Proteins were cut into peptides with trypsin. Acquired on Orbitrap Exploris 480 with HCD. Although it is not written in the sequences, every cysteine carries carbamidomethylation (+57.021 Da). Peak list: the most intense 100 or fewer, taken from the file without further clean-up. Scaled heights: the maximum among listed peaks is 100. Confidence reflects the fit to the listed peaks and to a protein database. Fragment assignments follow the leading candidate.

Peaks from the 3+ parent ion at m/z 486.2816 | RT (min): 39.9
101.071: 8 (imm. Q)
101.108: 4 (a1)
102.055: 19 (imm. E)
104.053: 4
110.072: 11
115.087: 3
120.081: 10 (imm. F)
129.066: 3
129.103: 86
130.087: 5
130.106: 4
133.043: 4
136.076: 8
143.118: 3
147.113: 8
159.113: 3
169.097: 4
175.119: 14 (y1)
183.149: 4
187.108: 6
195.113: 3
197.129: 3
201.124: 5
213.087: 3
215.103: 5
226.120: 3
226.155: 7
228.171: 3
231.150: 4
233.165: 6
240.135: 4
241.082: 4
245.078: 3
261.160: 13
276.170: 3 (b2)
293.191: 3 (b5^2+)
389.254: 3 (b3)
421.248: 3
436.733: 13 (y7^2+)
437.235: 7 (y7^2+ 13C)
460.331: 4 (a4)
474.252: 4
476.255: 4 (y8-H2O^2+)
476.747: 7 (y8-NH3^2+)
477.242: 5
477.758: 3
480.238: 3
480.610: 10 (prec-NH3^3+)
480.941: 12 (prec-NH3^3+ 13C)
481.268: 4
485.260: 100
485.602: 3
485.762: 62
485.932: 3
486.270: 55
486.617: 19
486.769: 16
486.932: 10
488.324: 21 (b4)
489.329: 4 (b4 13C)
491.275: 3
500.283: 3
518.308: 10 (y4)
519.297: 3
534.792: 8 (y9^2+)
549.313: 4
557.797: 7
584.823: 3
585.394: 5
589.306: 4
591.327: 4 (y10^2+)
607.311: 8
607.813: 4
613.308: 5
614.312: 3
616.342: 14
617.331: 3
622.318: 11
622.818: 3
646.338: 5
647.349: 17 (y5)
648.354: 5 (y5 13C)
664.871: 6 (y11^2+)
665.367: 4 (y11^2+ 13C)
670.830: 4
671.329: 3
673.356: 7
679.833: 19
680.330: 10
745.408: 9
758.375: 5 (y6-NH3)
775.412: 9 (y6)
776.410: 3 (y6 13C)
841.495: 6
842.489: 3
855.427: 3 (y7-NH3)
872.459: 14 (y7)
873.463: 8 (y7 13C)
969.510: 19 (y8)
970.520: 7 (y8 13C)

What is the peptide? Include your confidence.
1. KFLVPPQESQKR: 99%

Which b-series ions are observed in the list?
b2, b3, b4 and b5.

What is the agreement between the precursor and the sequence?
Calculation gives m/z 486.2805, hence an error of +2.2 ppm.